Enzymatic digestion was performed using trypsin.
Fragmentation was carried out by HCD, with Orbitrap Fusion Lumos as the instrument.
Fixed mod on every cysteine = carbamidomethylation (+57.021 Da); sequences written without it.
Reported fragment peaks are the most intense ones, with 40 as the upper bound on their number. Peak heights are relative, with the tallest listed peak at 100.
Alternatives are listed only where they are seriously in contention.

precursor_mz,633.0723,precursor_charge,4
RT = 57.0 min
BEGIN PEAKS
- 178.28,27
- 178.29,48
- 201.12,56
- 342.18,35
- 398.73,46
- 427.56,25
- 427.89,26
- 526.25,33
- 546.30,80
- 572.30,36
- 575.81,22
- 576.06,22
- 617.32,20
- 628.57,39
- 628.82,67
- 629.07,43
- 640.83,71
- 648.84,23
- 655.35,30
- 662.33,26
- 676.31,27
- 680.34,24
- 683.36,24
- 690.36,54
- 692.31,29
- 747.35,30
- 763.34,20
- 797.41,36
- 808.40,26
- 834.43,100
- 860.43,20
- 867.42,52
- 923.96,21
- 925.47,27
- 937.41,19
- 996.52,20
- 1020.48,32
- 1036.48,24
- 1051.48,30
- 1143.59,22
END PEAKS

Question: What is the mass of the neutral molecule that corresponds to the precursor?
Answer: 2528.260 Da = 4 × (m/z − 1.00728).

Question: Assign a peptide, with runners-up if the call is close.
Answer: GGDHSILGAQDVVHFAELHGLNSR, 0.99

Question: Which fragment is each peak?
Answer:
m/z 201.12: internal-SI
m/z 342.18: y(6)(2+)
m/z 398.73: y(7)(2+)
m/z 427.56: y(11)(3+)
m/z 427.89: y(11)(3+) iso1
m/z 526.25: b(11)(2+)
m/z 546.30: y(5)
m/z 572.30: y(10)(2+)
m/z 575.81: y(21)(4+)
m/z 576.06: y(21)(4+) iso1
m/z 617.32: y(17)(3+)
m/z 628.57: parent-H2O(4+)
m/z 628.82: parent-NH3(4+)
m/z 629.07: parent-NH3(4+) iso1
m/z 640.83: y(11)(2+)
m/z 662.33: b(7)-H2O
m/z 680.34: b(7)
m/z 683.36: y(6)
m/z 690.36: y(12)(2+)
m/z 797.41: y(14)(2+)
m/z 808.40: b(9)
m/z 867.42: b(17)(2+)
m/z 923.96: b(18)(2+)
m/z 996.52: y(9)
m/z 1051.48: b(11)
m/z 1143.59: y(10)